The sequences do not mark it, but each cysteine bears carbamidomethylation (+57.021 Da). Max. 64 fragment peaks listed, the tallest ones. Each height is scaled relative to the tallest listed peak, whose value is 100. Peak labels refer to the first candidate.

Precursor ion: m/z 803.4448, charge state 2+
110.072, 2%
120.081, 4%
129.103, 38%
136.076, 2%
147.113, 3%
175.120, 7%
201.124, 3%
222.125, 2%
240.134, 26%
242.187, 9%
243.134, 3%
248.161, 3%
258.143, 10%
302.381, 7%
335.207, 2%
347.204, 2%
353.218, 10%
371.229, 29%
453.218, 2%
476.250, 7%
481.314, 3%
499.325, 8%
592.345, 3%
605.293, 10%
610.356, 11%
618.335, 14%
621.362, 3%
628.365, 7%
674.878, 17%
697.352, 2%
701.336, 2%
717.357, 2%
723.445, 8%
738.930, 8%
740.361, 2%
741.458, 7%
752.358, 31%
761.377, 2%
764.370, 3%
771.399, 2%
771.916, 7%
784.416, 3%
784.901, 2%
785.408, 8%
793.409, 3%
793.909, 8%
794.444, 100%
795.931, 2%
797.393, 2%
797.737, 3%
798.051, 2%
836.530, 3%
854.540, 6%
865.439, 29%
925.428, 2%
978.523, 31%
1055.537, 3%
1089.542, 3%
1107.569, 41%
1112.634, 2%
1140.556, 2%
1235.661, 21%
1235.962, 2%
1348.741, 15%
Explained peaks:
y1+ 175.120
y3+ 347.204
y4+ 476.250
y5+ 605.293
y6+ 752.358
y7+ 865.439
y8+ 978.523
y9+ 1107.569
y10+ 1235.661
y10++ 618.335
y11+ 1348.741
y11++ 674.878
y12++ 738.930
b2+ 258.143
b3+ 371.229
b4+ 499.325
b5+ 628.365
b6+ 741.458
b7+ 854.540
y9-H2O+ 1089.542
b2-H2O+ 240.134
b3-H2O+ 353.218
b4-H2O+ 481.314
b5-H2O+ 610.356
b6-H2O+ 723.445
b7-H2O+ 836.530
b9-H2O+ 1112.634
precursor-H2O++ 794.444
KL internal 242.187
EL internal 243.134
Imm-F 120.081
Likeliest peptide: EKLKELIFEETAR - confident, 99%
Mods: none; Calculated monoisotopic mass: 1604.8774 Da; Precursor error: -1.4 ppm; Share of listed intensity explained: 78%; Precursor neutral mass: 1604.875 Da; Order not shown by the fragments: T11-A12

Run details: Organism: Homo sapiens. Conditions of this sample: material: cultured breast cancer cells; fraction: 01. The protease used was trypsin. Peptides were fragmented with HCD.